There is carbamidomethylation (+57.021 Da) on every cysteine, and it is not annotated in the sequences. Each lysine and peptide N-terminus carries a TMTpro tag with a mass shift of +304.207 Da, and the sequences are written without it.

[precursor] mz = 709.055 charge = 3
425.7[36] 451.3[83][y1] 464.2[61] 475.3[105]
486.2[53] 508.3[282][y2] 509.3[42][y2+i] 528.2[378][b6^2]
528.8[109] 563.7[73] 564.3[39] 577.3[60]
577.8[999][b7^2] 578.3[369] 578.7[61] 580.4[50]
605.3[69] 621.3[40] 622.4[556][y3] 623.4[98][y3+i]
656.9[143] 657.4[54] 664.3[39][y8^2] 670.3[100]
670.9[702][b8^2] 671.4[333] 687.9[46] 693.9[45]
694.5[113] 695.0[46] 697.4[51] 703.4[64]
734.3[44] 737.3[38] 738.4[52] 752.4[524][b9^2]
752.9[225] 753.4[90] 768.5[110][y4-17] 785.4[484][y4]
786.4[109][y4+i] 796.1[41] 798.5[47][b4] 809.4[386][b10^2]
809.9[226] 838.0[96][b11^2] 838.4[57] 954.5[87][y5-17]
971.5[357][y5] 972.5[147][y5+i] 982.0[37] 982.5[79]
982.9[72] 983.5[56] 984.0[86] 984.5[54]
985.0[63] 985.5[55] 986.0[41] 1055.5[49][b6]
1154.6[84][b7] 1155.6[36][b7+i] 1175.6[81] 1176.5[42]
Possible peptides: {"HWAVEQVWYNGK": "99%"}
Modified residues: only the fixed ones
Matched intensity: 62%
Cleavages seen: 7 of 11
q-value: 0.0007
Residues whose order the peaks leave open: H1-V4, E5-Q6

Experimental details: Source species: Macaca mulatta. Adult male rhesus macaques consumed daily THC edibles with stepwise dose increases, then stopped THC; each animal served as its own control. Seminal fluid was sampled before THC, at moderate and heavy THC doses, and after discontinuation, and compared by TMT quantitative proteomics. Experimental condition: run type: fraction series; material: seminal fluid; mixed conditions: pre-THC, moderate THC, heavy THC and post-discontinuation samples plus pooled reference. For digestion, trypsin was used. Instrument used: Orbitrap Fusion. MS2 resolution: low (0.5 m/z tolerance).